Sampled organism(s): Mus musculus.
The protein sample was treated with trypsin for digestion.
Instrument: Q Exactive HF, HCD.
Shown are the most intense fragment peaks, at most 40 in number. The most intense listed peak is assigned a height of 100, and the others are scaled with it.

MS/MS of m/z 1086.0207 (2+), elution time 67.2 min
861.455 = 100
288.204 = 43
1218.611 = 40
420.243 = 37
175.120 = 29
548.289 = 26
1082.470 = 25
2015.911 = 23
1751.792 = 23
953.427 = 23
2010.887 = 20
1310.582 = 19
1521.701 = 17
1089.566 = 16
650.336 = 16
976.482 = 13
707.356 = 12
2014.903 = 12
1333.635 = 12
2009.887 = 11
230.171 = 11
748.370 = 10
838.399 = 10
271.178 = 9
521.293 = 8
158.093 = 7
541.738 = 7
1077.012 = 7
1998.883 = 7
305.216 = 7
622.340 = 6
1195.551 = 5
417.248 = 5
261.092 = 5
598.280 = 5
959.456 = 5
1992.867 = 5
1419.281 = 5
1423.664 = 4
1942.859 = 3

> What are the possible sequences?
(+304.21)-DTEGMDEIDLAEMELR (confidence 0.99)

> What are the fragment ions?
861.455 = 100 [y7]
288.204 = 43 [y2]
1218.611 = 40 [y10]
420.243 = 37 [b1]
175.120 = 29 [y1]
548.289 = 26 [y4]
1082.470 = 25 [b7]
2015.911 = 23 [?]
1751.792 = 23 [y15]
953.427 = 23 [b6]
2010.887 = 20 [?]
1310.582 = 19 [b9]
1521.701 = 17 [y13]
1089.566 = 16 [y9]
650.336 = 16 [b3]
976.482 = 13 [y8]
707.356 = 12 [b4]
2014.903 = 12 [?]
1333.635 = 12 [y11]
2009.887 = 11 [?]
230.171 = 11 [?]
748.370 = 10 [y6]
838.399 = 10 [b5]
271.178 = 9 [y2-17]
521.293 = 8 [b2]
158.093 = 7 [y1-17]
541.738 = 7 [?]
1077.012 = 7 [precursor-18(2+)]
1998.883 = 7 [?]
305.216 = 7 [tag ion]
622.340 = 6 [a3]
1195.551 = 5 [b8]
417.248 = 5 [y3]
261.092 = 5 [internal EM]
598.280 = 5 [?]
959.456 = 5 [y8-17]
1992.867 = 5 [?]
1419.281 = 5 [?]
1423.664 = 4 [b10]
1942.859 = 3 [?]

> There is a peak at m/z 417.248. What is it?
m/z 417.248, ion y3, the last 3 residues (ELR), charge 1+.

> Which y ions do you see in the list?
y1, y2, y3, y4, y6, y7, y8, y9, y10, y11, y13 and y15.

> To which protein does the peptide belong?
Plasma membrane calcium-transporting ATPase 4 (Atp2b4, Q6Q477), residues 1073 to 1088.

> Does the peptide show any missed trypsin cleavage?
It has none.